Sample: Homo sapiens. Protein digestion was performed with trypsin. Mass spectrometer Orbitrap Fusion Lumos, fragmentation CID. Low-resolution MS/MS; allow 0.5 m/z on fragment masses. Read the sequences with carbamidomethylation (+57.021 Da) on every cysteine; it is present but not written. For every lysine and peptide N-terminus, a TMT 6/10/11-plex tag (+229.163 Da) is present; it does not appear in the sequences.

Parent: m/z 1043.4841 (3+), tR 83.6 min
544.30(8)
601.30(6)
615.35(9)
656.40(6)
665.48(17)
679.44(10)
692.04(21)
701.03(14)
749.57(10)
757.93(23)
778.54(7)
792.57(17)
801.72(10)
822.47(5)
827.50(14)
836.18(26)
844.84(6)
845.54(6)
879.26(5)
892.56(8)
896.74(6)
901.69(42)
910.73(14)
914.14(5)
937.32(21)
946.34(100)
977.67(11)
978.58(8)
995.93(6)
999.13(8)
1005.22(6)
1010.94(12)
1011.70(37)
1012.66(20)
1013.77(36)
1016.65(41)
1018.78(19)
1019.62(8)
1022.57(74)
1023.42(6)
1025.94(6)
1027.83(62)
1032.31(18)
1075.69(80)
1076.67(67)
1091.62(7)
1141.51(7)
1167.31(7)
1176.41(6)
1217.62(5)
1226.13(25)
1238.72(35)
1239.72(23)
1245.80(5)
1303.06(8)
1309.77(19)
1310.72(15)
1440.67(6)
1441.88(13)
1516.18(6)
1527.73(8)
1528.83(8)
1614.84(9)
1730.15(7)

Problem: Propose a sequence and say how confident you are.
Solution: TMNNSAENHTANSSMAYPSLVAM(+15.99)ASQR (99%)

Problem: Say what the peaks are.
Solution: b10^2 = 665.48 | y6 = 679.44 | b11^2 = 701.03 | b12^2 = 757.93 | y7 = 778.54 | b13-H2O^2 = 792.57 | b13^2 = 801.72 | b14-H2O^2 = 836.18 | b14^2 = 844.84 | b15-H2O^2 = 901.69 | b15^2 = 910.73 | b16^2 = 946.34 | b7 = 977.67 | b17^2 = 1027.83 | y10 = 1075.69 | b8 = 1091.62 | y11 = 1238.72 | y11+i = 1239.72 | y12 = 1309.77 | y12+i = 1310.72 | y13 = 1440.67 | y14 = 1527.73 | y14+i = 1528.83 | y15 = 1614.84

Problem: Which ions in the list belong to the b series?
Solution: b7, b8, b10, b11, b12, b13, b14, b15, b16 and b17.

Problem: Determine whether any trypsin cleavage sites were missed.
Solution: Count: 0.

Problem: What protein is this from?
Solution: Immunoglobulin-binding protein 1 (IGBP1, P78318), residues 129 to 155.

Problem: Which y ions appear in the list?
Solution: y6, y7, y10, y11, y12, y13, y14 and y15.